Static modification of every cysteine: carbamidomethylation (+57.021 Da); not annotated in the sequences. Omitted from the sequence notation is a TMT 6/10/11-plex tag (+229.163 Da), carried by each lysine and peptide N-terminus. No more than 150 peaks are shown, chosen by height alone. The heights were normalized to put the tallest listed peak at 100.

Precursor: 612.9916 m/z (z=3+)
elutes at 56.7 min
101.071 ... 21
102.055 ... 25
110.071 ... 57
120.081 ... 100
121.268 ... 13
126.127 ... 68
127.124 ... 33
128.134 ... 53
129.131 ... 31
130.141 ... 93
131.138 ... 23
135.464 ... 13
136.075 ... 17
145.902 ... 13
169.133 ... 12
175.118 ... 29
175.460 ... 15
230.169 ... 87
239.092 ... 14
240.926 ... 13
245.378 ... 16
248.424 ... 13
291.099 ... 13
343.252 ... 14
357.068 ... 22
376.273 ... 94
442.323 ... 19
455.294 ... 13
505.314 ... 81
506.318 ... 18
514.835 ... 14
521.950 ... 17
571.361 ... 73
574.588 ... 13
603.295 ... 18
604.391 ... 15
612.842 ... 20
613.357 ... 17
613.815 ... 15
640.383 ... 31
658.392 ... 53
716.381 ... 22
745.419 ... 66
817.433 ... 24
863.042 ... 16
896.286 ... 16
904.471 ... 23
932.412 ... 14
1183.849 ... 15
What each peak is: y1 = 175.118, y5 = 603.295, y6 = 716.381, y7 = 817.433, y8 = 904.471, b1 = 343.252, b2 = 442.323, b3 = 571.361, b4 = 658.392, b4-H2O = 640.383, imm Q = 101.071, imm E = 102.055, cleaved tag = 230.169, reporter = 126.127, reporter = 127.124, reporter = 128.134, reporter = 129.131, reporter = 130.141, reporter = 131.138
Possible sequences:
  IVESM(+15.99)QSTLDAEIR [99%]
Elemental formula: C74[13C]4H134N19[15N]O28S | Theoretical neutral mass: 1835.9502 Da | Mass error: +1.5 ppm | Backbone bonds with an ion: 9 of 13 | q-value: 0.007 | Measured neutral mass: 1835.953 Da | Residues the ladder does not order: M5-Q6, D10-I13

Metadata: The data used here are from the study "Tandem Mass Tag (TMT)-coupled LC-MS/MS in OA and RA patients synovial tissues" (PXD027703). Sample origin: Homo sapiens. Experimental condition: run type: fraction series; material: synovial tissue; mixed groups: rheumatoid arthritis pools and osteoarthritis pools; extract: high pH reversed-phase peptide fraction. Proteins were proteolysed with trypsin. Fragmentation was carried out by HCD, with Q Exactive as the instrument.